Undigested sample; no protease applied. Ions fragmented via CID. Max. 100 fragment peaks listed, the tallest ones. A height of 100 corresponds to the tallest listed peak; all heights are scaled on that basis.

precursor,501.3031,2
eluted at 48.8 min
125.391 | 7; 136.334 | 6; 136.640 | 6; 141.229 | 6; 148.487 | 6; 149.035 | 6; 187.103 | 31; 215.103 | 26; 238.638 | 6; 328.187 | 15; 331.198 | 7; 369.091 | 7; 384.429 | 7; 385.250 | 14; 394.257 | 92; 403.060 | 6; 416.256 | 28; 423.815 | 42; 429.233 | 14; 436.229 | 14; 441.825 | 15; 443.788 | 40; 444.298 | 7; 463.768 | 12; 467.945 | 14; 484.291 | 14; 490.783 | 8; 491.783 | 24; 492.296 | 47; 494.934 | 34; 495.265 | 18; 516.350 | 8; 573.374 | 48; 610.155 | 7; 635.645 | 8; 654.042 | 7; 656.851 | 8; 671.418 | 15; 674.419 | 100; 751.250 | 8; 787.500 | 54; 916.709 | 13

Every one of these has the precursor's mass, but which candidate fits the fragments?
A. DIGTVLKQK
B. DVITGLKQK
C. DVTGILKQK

B. Ion matches (b and y): 2 for A, 9 for B and 5 for C.

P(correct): 99%
Identified fragments: 215.103: b2+, 328.187: b3+, 385.250: y7-H2O++, 394.257: y7++, 429.233: b4+, 443.788: y8++, 492.296: parent-H2O++, 516.350: y4+, 573.374: y5+, 674.419: y6+, 787.500: y7+